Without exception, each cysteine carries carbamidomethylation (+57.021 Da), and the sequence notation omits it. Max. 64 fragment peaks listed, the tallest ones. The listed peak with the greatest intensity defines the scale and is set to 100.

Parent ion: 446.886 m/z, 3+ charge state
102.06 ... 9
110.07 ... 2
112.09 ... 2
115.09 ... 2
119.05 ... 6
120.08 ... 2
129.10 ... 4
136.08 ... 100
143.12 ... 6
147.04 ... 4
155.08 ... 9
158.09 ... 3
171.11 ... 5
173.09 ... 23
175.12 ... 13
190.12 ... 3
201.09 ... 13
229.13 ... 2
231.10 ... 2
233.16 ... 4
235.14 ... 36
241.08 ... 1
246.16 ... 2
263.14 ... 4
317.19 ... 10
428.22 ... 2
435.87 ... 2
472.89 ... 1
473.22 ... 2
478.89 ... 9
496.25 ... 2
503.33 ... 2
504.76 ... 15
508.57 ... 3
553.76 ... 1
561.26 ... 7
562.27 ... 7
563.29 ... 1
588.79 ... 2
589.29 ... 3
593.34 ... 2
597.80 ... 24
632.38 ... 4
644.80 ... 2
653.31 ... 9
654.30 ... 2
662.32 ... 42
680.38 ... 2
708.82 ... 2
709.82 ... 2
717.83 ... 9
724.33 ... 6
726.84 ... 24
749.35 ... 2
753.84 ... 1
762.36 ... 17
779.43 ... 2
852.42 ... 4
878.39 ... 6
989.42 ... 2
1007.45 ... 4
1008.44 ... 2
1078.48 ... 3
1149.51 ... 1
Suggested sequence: YDKDHSGFLTR
Assignment confidence: very likely, 90%
Molecular formula: C59H87N17O19
Calculated monoisotopic mass: 1337.6364 Da
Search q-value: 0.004
Protein match: EF-hand domain-containing protein (DPMN_067769, A0A9D3YXX2)
Precursor neutral mass: 1337.636 Da
Order not fixed by the main ion series: Y1-H5, G7-T10
Interpreted peaks:
* 110.07 = imm. H
* 112.09 = imm. R-NH3
* 120.08 = imm. F
* 136.08 = imm. Y
* 158.09 = y1-NH3
* 175.12 = y1
* 593.34 = y5
* 680.38 = y6
Further peaks fit a co-eluting peptide: YVAEEADRKYDEAAR, 4+, precursor 447.22. Ions: y2 246.16, b2 263.14, y3 317.19, y5 561.26, y6 724.33, y7 852.42

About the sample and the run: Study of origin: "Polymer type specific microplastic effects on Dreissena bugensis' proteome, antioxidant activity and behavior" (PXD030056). Organism(s): Dreissena rostriformis bugensis. Recorded for this sample: material: digestive gland. The digest was prepared with trypsin. Analysis was carried out on Q Exactive HF-X.